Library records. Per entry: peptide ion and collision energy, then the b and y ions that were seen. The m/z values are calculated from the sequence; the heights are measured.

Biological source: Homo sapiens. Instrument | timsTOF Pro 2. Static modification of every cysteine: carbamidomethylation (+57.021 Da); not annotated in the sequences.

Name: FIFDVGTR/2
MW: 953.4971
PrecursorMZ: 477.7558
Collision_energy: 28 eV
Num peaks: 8
261.160 25 b2
333.188 16 y3
408.228 17 b3
432.257 57 y4
523.255 15 b4
547.283 31 y5
694.352 100 y6
807.436 20 y7

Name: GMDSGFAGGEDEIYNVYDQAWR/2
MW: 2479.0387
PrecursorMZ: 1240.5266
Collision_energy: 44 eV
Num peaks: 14
361.198 32 y2
432.235 27 y3
595.218 34 b6
666.255 18 b7
675.321 45 y5
780.298 31 b9
838.384 48 y6
909.341 64 b10
937.453 84 y7
1051.496 77 y8
1153.410 100 b12
1214.559 55 y9
1266.494 31 b13
1429.558 13 b14

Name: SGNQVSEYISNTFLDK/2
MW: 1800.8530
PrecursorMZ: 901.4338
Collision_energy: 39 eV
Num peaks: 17
262.140 35 y2
387.162 68 b4
486.231 68 b5
522.292 29 y4
573.263 40 b6
623.340 35 y5
702.305 26 b7
737.383 30 y6
824.415 100 y7
865.369 32 b8
937.499 27 y8
978.453 18 b9
1100.562 49 y9
1229.605 43 y10
1280.575 34 b12
1316.637 34 y11
1415.705 18 y12

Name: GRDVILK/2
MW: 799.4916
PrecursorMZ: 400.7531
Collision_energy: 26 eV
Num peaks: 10
214.130 4 b2
260.197 16 y2
329.157 24 b3
373.281 5 y3
428.225 45 b4
472.349 6 y4
541.309 100 b5
587.376 3 y5
654.393 37 b6
743.477 5 y6

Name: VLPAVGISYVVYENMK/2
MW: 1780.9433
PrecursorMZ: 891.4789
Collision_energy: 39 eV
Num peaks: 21
310.213 97 b3
381.250 63 b4
392.196 65 y3
480.318 100 b5
521.239 86 y4
537.340 37 b6
650.424 34 b7
684.302 70 y5
737.456 52 b8
783.371 66 y6
882.439 14 y7
900.519 53 b9
999.587 59 b10
1045.502 29 y8
1132.534 41 y9
1245.618 57 y10
1261.719 32 b12
1302.640 33 y11
1390.762 13 b13
1401.708 51 y12
1569.798 29 y14

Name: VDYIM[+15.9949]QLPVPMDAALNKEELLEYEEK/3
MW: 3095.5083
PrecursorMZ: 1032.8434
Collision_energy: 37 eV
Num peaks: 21
378.166 43 b3
491.250 67 b4
568.261 48 y4
638.285 55 b5
697.304 94 y5
712.351 64 y11^2
766.344 70 b6
804.412 54 y13^2
810.388 79 y6
839.930 58 y14^2
879.428 100 b7
1011.490 60 y17^2
1052.515 62 y8
1075.549 49 b9
1087.529 26 b19^2
1109.551 83 y19^2
1166.093 68 y20^2
1181.557 9 y9
1230.122 21 y21^2
1265.134 50 b22^2
1303.642 10 b11

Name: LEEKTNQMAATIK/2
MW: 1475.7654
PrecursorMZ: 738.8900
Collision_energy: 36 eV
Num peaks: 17
243.134 95 b2
260.197 100 y2
361.245 32 y3
372.177 65 b3
432.282 65 y4
500.271 46 b4
601.319 92 b5
634.359 33 y6
715.362 10 b6
762.418 46 y7
843.421 78 b7
876.461 39 y8
974.461 47 b8
977.508 72 y9
1045.498 65 b9
1105.603 38 y10
1116.535 66 b10

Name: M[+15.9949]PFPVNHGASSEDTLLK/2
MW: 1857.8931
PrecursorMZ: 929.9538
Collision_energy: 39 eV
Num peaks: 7
392.164 100 b3
474.329 29 y4
588.285 48 b5
839.387 45 b7
1020.521 50 y10
1157.580 43 y11
1467.744 12 y14

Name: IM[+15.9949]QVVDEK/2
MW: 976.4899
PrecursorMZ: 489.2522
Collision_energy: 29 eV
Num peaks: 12
261.127 12 b2
276.155 13 y2
389.185 22 b3
391.182 37 y3
488.254 39 b4
490.251 60 y4
587.322 16 b5
589.319 50 y5
702.349 14 b6
717.378 100 y6
831.392 8 b7
864.413 38 y7

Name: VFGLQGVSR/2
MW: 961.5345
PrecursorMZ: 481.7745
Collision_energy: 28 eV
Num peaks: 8
262.151 15 y2
304.166 34 b3
417.250 21 b4
418.241 83 y4
546.299 39 y5
659.383 21 y6
716.405 100 y7
863.473 42 y8

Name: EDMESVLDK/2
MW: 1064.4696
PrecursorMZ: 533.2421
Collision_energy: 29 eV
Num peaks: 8
245.077 62 b2
262.140 24 y2
375.224 9 y3
474.292 33 y4
561.324 66 y5
690.367 75 y6
821.407 100 y7
936.434 27 y8

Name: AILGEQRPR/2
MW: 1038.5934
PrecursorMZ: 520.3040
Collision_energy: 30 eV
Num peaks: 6
272.172 62 y2
556.331 100 y4
612.335 82 b6
685.374 55 y5
742.395 71 y6
855.480 46 y7